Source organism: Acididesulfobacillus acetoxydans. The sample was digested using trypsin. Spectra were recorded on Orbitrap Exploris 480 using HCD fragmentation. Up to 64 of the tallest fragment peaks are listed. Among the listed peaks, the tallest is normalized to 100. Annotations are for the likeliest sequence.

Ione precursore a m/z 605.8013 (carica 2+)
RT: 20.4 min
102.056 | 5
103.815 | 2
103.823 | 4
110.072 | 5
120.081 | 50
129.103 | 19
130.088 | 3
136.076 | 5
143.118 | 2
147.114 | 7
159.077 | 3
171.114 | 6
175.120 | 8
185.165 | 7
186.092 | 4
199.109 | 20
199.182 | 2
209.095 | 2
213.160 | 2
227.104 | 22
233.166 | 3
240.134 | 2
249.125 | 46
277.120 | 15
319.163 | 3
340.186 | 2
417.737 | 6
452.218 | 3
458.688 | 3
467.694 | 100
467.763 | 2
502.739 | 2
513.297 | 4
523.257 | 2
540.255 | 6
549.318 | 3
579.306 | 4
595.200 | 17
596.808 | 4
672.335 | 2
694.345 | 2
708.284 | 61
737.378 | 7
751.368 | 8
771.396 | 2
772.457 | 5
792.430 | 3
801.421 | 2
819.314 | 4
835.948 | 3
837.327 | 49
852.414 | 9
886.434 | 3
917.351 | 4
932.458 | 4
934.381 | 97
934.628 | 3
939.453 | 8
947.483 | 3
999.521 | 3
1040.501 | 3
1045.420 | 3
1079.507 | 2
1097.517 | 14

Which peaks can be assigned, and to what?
[(147.11, "y1"), (319.16, "y3"), (694.35, "y6"), (751.37, "y7"), (852.41, "y8"), (939.45, "y9"), (1040.50, "y10"), (1097.52, "y11"), (171.11, "b2"), (129.10, "y1-H2O"), (130.09, "y1-NH3"), (1079.51, "y11-H2O"), (540.26, "y11-H2O²⁺"), (143.12, "a2"), (120.08, "imm(F)")]

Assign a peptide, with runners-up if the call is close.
{"IGTSTGDFLGDK": 0.90}

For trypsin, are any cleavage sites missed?
Zero missed sites.

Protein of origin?
Bacterial capsule synthesis protein PGA_cap YfkN (DEACI_0585, A0A8S0WNU7), residues 857 to 868.